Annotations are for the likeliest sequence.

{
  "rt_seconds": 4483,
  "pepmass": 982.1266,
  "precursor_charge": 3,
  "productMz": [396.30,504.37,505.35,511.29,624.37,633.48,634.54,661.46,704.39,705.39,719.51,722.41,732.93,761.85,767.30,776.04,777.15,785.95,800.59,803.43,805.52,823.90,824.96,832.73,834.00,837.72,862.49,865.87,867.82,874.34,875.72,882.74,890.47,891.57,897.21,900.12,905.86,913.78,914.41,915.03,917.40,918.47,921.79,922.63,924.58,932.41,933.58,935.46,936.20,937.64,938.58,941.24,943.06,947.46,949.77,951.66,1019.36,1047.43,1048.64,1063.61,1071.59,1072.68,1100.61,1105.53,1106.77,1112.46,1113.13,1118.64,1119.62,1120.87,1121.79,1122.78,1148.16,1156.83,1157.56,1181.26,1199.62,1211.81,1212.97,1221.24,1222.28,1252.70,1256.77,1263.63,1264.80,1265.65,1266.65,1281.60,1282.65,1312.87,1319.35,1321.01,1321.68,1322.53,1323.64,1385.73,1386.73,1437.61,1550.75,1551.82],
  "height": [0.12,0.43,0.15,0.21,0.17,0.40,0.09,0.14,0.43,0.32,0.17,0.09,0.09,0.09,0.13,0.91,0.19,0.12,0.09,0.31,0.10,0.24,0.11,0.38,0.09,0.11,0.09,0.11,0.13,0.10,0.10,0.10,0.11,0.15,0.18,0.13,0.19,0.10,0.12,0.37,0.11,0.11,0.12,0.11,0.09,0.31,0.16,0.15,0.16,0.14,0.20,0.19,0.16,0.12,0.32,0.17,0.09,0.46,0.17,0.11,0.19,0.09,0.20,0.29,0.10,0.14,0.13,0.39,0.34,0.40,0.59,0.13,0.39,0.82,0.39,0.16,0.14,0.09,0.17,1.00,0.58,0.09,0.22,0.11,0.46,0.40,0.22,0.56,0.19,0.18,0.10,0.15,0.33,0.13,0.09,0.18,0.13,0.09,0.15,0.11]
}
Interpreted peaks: 504.37 is y(4) | 633.48 is y(5) +E | 704.39 is y(6) +A | 803.43 is y(7) +V | 932.41 is y(8) +E | 1047.43 is y(9) +D | 1118.64 is y(10) +A | 1281.60 is y(11) +Y | 661.46 is b(5) | 1105.53 is b(9) | 1252.70 is b(10) +F | 1437.61 is b(12) +AN | 719.51 is b(12)(2+) | 1550.75 is b(13) +L | 776.04 is b(13)(2+) | 832.73 is b(14)(2+) +L | 949.77 is b(16)(2+) +YA | 1071.59 is b(18)(2+) +DE | 1120.87 is b(19)(2+) +V | 1156.83 is b(20)(2+) +A | 1221.24 is b(21)(2+) +E | 1264.80 is b(22)(2+) +S | 1385.73 is b(24)(2+) +LE | 1263.63 is y(11)-18 | 914.41 is b(15)(2+) or y(8)-18 | 505.35 is y(4) iso1 | 634.54 is y(5) iso1 | 933.58 is y(8) iso1 | 1119.62 is y(10) iso1 | 1282.65 is y(11) iso1 | 1551.82 is b(13) iso1
Ranked matches:
* HVFNYDEEAFANLLYADEVAESLER (0.99)
Modifications: none; Formula: C132H190N32O45; Share of listed intensity explained: 47%; Bonds covered: 15 of 24; Protein match: Uncharacterized protein (TCDM_04821, V5BFT5); Residues: 161-185; Taxon: Trypanosoma cruzi; Observed mass: 2943.358 Da; Order not shown by the fragments: H1-Y5, D6-A9, A11-N12, L23-E24

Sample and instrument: The sample derives from Trypanosoma cruzi Dm28c. The peptides come from proteins digested with trypsin. Measured on LTQ Orbitrap XL ETD. Fragment masses are of low resolution, good to about 0.5 m/z.